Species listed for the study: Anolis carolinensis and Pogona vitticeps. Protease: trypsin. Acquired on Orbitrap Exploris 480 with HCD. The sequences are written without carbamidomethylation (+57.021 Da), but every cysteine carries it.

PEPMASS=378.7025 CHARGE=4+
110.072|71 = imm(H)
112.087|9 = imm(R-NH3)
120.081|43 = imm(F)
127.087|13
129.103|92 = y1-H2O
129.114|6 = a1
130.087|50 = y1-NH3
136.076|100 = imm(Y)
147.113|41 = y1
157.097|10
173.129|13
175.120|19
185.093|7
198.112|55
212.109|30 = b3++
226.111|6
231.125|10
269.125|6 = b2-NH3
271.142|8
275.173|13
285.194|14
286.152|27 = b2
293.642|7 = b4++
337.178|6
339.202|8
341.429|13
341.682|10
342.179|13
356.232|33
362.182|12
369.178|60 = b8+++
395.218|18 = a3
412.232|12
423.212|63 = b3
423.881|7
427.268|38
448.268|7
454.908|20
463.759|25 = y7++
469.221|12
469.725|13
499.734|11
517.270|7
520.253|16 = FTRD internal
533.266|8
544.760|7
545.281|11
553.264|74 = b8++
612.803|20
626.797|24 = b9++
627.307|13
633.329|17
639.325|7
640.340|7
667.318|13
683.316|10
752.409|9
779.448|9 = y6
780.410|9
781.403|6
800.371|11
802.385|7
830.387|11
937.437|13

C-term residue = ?
Lysine, i.e. K.

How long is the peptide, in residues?
Number of residues: 11.

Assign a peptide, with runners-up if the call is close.
REHYFTRDFIK
Estimated confidence: 99%

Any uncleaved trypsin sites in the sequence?
Missed sites: 2, after R1 and R7.

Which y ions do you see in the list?
y1, y6 and y7.

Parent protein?
ADP-ribose glycohydrolase MACROD1 isoform X1 (MACROD1, A0ABM5F3R2, Pogona vitticeps), residues 100 to 110.

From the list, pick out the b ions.
b2, b3, b4, b8 and b9.